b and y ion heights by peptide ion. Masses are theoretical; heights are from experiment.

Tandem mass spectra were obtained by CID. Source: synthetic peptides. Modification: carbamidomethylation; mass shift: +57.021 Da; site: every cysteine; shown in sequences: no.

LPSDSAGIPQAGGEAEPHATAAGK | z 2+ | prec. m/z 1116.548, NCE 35
#1 346.208; 1 [y(4)]
#2 413.203; 2 [b(4)]
#3 447.256; 2 [y(5)]
#4 500.235; 1 [b(5)]
#5 518.293; 2 [y(6)]
#6 569.778; 1 [y(12)²⁺]
#7 571.272; 1 [b(6)]
#8 598.289; 1 [y(13)²⁺]
#9 628.294; 7 [b(7)]
#10 633.807; 1 [y(14)²⁺]
#11 655.352; 1 [y(7)]
#12 697.837; 1 [y(15)²⁺]
#13 741.378; 18 [b(8)]
#14 746.363; 7 [y(16)²⁺]
#15 752.405; 20 [y(8)]
#16 802.905; 1 [y(17)²⁺]
#17 831.416; 2 [y(18)²⁺]
#18 838.430; 1 [b(9)]
#19 866.934; 1 [y(19)²⁺]
#20 881.448; 2 [y(9)]
#21 893.424; 1 [b(19)²⁺]
#22 910.450; 8 [y(20)²⁺]
#23 943.948; 1 [b(20)²⁺]
#24 952.485; 5 [y(10)]
#25 966.489; 2 [b(10)]
#26 967.964; 2 [y(21)²⁺]
#27 979.466; 1 [b(21)²⁺]
#28 1011.480; 5 [y(22)²⁺]
#29 1014.985; 4 [b(22)²⁺]
#30 1037.526; 3 [b(11)]
#31 1043.495; 2 [b(23)²⁺]
#32 1060.006; 4 [y(23)²⁺]
#33 1081.527; 1 [y(11)]
#34 1094.548; 1 [b(12)]
#35 1138.549; 2 [y(12)]
#36 1151.569; 1 [b(13)]
#37 1195.570; 9 [y(13)]
#38 1266.607; 6 [y(14)]
#39 1280.612; 2 [b(14)]
#40 1351.649; 2 [b(15)]
#41 1394.666; 1 [y(15)]
#42 1480.691; 10 [b(16)]
#43 1491.719; 100 [y(16)]
#44 1577.744; 1 [b(17)]
#45 1604.803; 2 [y(17)]
#46 1661.824; 5 [y(18)]
#47 1714.803; 2 [b(18)]
#48 1732.861; 1 [y(19)]
#49 1785.840; 2 [b(19)]
#50 1819.893; 1 [y(20)]
#51 1886.888; 1 [b(20)]
#52 1934.920; 1 [y(21)]
#53 1957.925; 1 [b(21)]

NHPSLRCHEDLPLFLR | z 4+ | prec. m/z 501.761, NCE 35
#1 175.085; 2 [b(3)²⁺]
#2 175.119; 2 [y(1)]
#3 218.139; 1 [y(3)²⁺]
#4 235.798; 1 [b(6)³⁺]
#5 252.109; 5 [b(2)]
#6 275.143; 1 [b(5)²⁺]
#7 288.203; 4 [y(2)]
#8 289.141; 1 [b(7)³⁺]
#9 323.208; 68 [y(5)²⁺]
#10 334.828; 1 [b(8)³⁺]
#11 349.162; 1 [b(3)]
#12 353.193; 1 [b(6)²⁺]
#13 377.842; 4 [b(9)³⁺]
#14 379.750; 4 [y(6)²⁺]
#15 416.184; 58 [b(10)³⁺]
#16 433.208; 1 [b(7)²⁺]
#17 433.889; 1 [y(10)³⁺]
#18 435.271; 34 [y(3)]
#19 436.194; 10 [b(4)]
#20 437.263; 2 [y(7)²⁺]
#21 453.879; 67 [b(11)³⁺]
#22 486.230; 33 [b(12)³⁺]
#23 523.617; 1 [y(12)³⁺]
#24 523.925; 5 [b(13)³⁺]
#25 548.355; 19 [y(4)]
#26 549.278; 6 [b(5)]
#27 552.628; 1 [y(13)³⁺]
#28 570.314; 1 [y(9)²⁺]
#29 584.979; 25 [y(14)³⁺]
#30 610.642; 2 [b(15)³⁺]
#31 623.773; 44 [b(10)²⁺]
#32 630.665; 2 [y(15)³⁺]
#33 645.408; 45 [y(5)]
#34 650.329; 1 [y(10)²⁺]
#35 680.315; 100 [b(11)²⁺]
#36 705.379; 1 [b(6)]
#37 728.380; 1 [y(11)²⁺]
#38 758.492; 3 [y(6)]
#39 785.383; 7 [b(13)²⁺]
#40 828.438; 1 [y(13)²⁺]
#41 858.917; 1 [b(14)²⁺]
#42 865.410; 1 [b(7)]
#43 873.519; 2 [y(7)]
#44 915.459; 1 [b(15)²⁺]
#45 1002.469; 1 [b(8)]
#46 1002.562; 1 [y(8)]

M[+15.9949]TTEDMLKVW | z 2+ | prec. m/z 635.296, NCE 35
#1 205.097; 38 [y(1)]
#2 249.090; 11 [b(2)]
#3 304.166; 39 [y(2)]
#4 350.138; 2 [b(3)]
#5 396.210; 1 [y(6)²⁺]
#6 432.261; 38 [y(3)]
#7 479.181; 7 [b(4)]
#8 483.717; 16 [b(8)²⁺]
#9 511.255; 2 [y(8)²⁺]
#10 533.251; 32 [b(9)²⁺]
#11 545.345; 18 [y(4)]
#12 594.208; 15 [b(5)]
#13 676.385; 11 [y(5)]
#14 725.248; 7 [b(6)]
#15 791.412; 17 [y(6)]
#16 838.332; 33 [b(7)]
#17 920.455; 11 [y(7)]
#18 966.427; 47 [b(8)]
#19 1021.502; 17 [y(8)]
#20 1065.495; 100 [b(9)]
#21 1122.550; 2 [y(9)]

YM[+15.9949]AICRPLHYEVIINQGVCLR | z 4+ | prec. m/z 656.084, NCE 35
#1 224.620; 3 [y(3)²⁺]
#2 274.155; 3 [y(4)²⁺]
#3 288.203; 7 [y(2)]
#4 302.665; 2 [y(5)²⁺]
#5 311.106; 2 [b(2)]
#6 366.695; 5 [y(6)²⁺]
#7 382.143; 4 [b(3)]
#8 406.183; 13 [b(6)²⁺]
#9 423.716; 8 [y(7)²⁺]
#10 441.211; 2 [b(10)³⁺]
#11 448.234; 75 [y(3)]
#12 480.258; 9 [y(8)²⁺]
#13 484.225; 6 [b(11)³⁺]
#14 495.227; 9 [b(4)]
#15 511.252; 4 [b(8)²⁺]
#16 517.248; 15 [b(12)³⁺]
#17 534.280; 7 [y(13)³⁺]
#18 547.302; 35 [y(4)]
#19 554.943; 21 [b(13)³⁺]
#20 571.975; 6 [y(14)³⁺]
#21 579.781; 9 [b(9)²⁺]
#22 586.334; 6 [y(10)²⁺]
#23 592.637; 26 [b(14)³⁺]
#24 604.324; 88 [y(5)]
#25 604.326; 88 [y(15)³⁺]
#26 630.652; 67 [b(15)³⁺]
#27 656.360; 1 [y(16)³⁺]
#28 661.313; 2 [b(10)²⁺]
#29 673.338; 66 [b(16)³⁺]
#30 692.345; 48 [b(17)³⁺]
#31 725.368; 35 [b(18)³⁺]
#32 725.834; 35 [b(11)²⁺]
#33 732.382; 27 [y(6)]
#34 732.387; 27 [y(12)²⁺]
#35 747.398; 6 [y(18)³⁺]
#36 771.077; 5 [y(19)³⁺]
#37 775.368; 41 [b(12)²⁺]
#38 800.917; 4 [y(13)²⁺]
#39 811.359; 7 [b(6)]
#40 816.406; 15 [b(20)³⁺]
#41 820.089; 9 [y(20)³⁺]
#42 831.910; 100 [b(13)²⁺]
#43 846.425; 24 [y(7)]
#44 857.459; 5 [y(14)²⁺]
#45 888.452; 87 [b(14)²⁺]
#46 905.985; 3 [y(15)²⁺]
#47 945.474; 30 [b(15)²⁺]
#48 959.509; 3 [y(8)]
#49 1009.503; 12 [b(16)²⁺]
#50 1021.496; 2 [b(8)]
#51 1038.014; 12 [b(17)²⁺]
#52 1087.548; 2 [b(18)²⁺]
#53 1120.593; 1 [y(18)²⁺]
#54 1158.555; 1 [b(9)]
#55 1167.563; 1 [b(19)²⁺]
#56 1171.662; 1 [y(10)]

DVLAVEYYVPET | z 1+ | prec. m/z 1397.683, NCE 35
#1 399.224; 1 [b(4)]
#2 445.229; 1 [y(4)]
#3 498.292; 1 [b(5)]
#4 608.293; 1 [y(5)]
#5 627.335; 1 [b(6)]
#6 771.356; 1 [y(6)]
#7 790.398; 5 [b(7)]
#8 900.399; 1 [y(7)]
#9 953.461; 29 [b(8)]
#10 999.467; 1 [y(8)]
#11 1052.530; 100 [b(9)]
#12 1070.504; 1 [y(9)]
#13 1149.583; 1 [b(10)]
#14 1183.588; 1 [y(10)]
#15 1278.625; 2 [b(11)]
#16 1282.656; 1 [y(11)]

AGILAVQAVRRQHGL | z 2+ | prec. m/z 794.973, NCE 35
#1 242.150; 2 [b(3)]
#2 326.182; 8 [y(3)]
#3 355.234; 10 [b(4)]
#4 426.271; 10 [b(5)]
#5 454.241; 4 [y(4)]
#6 468.778; 4 [y(8)²⁺]
#7 490.306; 1 [b(10)²⁺]
#8 525.340; 8 [b(6)]
#9 568.357; 12 [b(11)²⁺]
#10 582.341; 3 [y(10)²⁺]
#11 610.342; 26 [y(5)]
#12 617.860; 14 [y(11)²⁺]
#13 632.386; 16 [b(12)²⁺]
#14 653.398; 4 [b(7)]
#15 700.915; 25 [b(13)²⁺]
#16 724.435; 11 [b(8)]
#17 729.426; 100 [b(14)²⁺]
#18 730.944; 34 [y(13)²⁺]
#19 759.455; 10 [y(14)²⁺]
#20 766.443; 10 [y(6)]
#21 823.504; 2 [b(9)]
#22 865.511; 3 [y(7)]
#23 936.549; 5 [y(8)]
#24 979.605; 16 [b(10)]
#25 1064.607; 3 [y(9)]
#26 1135.706; 10 [b(11)]
#27 1163.676; 3 [y(10)]
#28 1234.713; 1 [y(11)]
#29 1263.764; 3 [b(12)]
#30 1347.797; 1 [y(12)]

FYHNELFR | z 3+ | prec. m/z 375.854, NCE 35
#1 161.597; 1 [y(2)²⁺]
#2 175.119; 4 [y(1)]
#3 218.139; 2 [y(3)²⁺]
#4 224.603; 1 [b(3)²⁺]
#5 281.624; 6 [b(4)²⁺]
#6 311.139; 1 [b(2)]
#7 322.187; 69 [y(2)]
#8 339.682; 4 [y(5)²⁺]
#9 346.145; 18 [b(5)²⁺]
#10 402.687; 9 [b(6)²⁺]
#11 408.212; 24 [y(6)²⁺]
#12 435.271; 24 [y(3)]
#13 448.198; 7 [b(3)]
#14 476.222; 1 [b(7)²⁺]
#15 489.743; 100 [y(7)²⁺]
#16 562.241; 2 [b(4)]
#17 564.314; 3 [y(4)]
#18 678.357; 5 [y(5)]
#19 691.283; 6 [b(5)]
#20 804.367; 1 [b(6)]
#21 815.416; 1 [y(6)]